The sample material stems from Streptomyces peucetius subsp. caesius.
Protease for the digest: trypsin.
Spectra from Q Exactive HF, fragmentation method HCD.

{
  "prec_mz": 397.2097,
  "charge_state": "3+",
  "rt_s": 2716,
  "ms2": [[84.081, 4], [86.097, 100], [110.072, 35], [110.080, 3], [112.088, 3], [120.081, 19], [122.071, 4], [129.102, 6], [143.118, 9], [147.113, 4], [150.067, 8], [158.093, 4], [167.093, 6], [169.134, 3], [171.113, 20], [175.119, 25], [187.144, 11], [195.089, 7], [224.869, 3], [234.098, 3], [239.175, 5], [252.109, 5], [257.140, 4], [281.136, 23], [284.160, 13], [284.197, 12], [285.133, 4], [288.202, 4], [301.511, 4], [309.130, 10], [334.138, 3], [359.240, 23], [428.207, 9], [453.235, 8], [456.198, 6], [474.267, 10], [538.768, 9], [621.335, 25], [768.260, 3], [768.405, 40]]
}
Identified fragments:
mz,ion
175.119,y1 +R
288.202,y2 +L
359.240,y3 +A
474.267,y4 +D
621.335,y5 +F
768.405,y6 +F
453.235,y7 2+ +H
538.768,y10 2+ +GGG
171.113,b2 +LG
158.093,y1-NH3
143.118,a2
167.093,int. GH-CO
195.089,int. GH
252.109,int. GGH
257.140,int. HF-CO
285.133,int. HF
309.130,int. GGGH
334.138,int. FDA
86.097,L/I immonium
110.072,H immonium
112.088,R-NH3 immonium
120.081,F immonium
Sequences that fit:
1) LGGGHFFDALR, probability 99%
Modified residues: none
Molecular formula: C55H80N16O14
Precursor error: +2.8 ppm
Explained intensity: 75%
Backbone bonds with an ion: 9 of 10
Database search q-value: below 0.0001
Protein: FxSxx-COOH system tetratricopeptide repeat protein (fxsT, A0ABY6I2X8)
Protein positions: 148-158
Precursor neutral mass: 1188.607 Da
Order taken from the database: none